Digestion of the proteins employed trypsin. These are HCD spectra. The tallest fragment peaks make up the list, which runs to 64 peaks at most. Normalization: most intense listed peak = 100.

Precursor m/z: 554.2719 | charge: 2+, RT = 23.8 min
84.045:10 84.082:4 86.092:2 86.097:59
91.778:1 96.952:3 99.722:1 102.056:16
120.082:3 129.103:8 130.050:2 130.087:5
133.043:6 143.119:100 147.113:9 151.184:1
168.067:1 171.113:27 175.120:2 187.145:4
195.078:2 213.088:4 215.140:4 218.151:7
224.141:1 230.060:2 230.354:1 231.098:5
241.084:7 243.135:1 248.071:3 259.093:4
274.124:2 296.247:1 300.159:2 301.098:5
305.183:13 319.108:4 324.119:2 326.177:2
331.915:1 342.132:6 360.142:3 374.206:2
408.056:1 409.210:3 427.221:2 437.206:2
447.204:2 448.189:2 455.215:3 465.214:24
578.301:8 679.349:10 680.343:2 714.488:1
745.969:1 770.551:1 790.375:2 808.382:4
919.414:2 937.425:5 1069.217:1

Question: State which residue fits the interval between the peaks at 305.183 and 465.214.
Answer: Observed 160.031, residue mass 160.031, matched to cysteine (C) with carbamidomethylation.

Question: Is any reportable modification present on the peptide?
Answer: Yes, the peptide bears carbamidomethylation on C7.

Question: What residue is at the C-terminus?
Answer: K = lysine.

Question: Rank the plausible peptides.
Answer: {"GLEETIC(+57.02)SAK": "confident, 99%"}

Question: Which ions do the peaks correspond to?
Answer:
143.119: a2
86.097: imm(L/I)
171.113: b2
465.214: y4
102.056: imm(E)
305.183: y3
679.349: y6
84.045: imm(E-18)
147.113: y1
578.301: y5
129.103: y1-18
218.151: y2
241.084: EE-18 internal
133.043: imm(C(cam))
342.132: EET-18 internal
301.098: C(+57.02)SA-18 internal
937.425: y8
231.098: ET internal
130.087: y1-17
215.140: TI internal
187.145: TI-28 internal
213.088: ET-18 internal
259.093: EE internal
84.082: imm(K-17)
808.382: y7
319.108: C(+57.02)SA internal
248.071: C(+57.02)S internal
360.142: EET internal
448.189: y4-17
447.204: y4-18
790.375: y7-18
274.124: IC(+57.02) internal
919.414: y8-18
230.060: C(+57.02)S-18 internal
300.159: b3
243.135: LE internal

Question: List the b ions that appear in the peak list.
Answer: b2 and b3.

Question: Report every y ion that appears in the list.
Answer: y1, y2, y3, y4, y5, y6, y7 and y8.